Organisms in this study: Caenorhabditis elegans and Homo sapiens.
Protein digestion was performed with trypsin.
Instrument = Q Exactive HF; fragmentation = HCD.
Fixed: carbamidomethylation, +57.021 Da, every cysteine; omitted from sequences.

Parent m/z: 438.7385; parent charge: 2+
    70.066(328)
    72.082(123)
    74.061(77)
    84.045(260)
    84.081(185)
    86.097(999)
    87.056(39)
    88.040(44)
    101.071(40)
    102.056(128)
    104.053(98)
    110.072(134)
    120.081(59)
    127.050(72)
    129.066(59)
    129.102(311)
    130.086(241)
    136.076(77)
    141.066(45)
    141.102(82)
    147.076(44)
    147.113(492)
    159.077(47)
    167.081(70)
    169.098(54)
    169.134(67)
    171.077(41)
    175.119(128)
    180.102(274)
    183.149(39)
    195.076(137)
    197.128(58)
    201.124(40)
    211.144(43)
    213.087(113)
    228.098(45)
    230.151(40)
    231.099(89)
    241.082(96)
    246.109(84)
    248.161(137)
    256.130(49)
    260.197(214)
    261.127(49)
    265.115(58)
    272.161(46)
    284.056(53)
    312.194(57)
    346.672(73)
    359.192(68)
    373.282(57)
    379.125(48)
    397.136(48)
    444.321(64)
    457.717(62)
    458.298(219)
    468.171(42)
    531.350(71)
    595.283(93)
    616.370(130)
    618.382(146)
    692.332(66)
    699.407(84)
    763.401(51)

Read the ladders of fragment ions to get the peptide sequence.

With m/z 438.7385 and charge 2+, the precursor has a neutral mass of 875.462 Da.

y ladder from the C-terminus, baseline water + proton = 19.018:
y1 147.113: +128.095 = K
y2 260.197: +113.084 = L/I
y3 373.282: +113.085 = L/I
y4 444.321: +71.039 = A
y5 531.350: +87.029 = S
y6 618.382: +87.032 = S
What is left from the last y ion to MH+: 258.09 = a gap consistent with E + E

Result: {258.09}SSALLK, incomplete where a mass is shown. Read L as L or I.

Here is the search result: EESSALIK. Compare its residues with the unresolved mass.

EE accounts for the 258.09 gap (calc. 258.085).
The peptide's calculated mass is 875.460 Da.

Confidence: firm
Peaks accounted for:
- y1, 147.113
- y2, 260.197
- y3, 373.282
- y4, 444.321
- y5, 531.350
- y6, 618.382
- y1-H2O, 129.102
- y1-NH3, 130.086
- b2-H2O, 241.082
- a1, 102.056
- a2, 231.099
- internal SSA-H2O, 228.098
- internal SSA, 246.109
- internal SAL, 272.161
- internal SSAL, 359.192
- immonium E-H2O, 84.045
- immonium K-NH3, 84.081
- immonium L/I, 86.097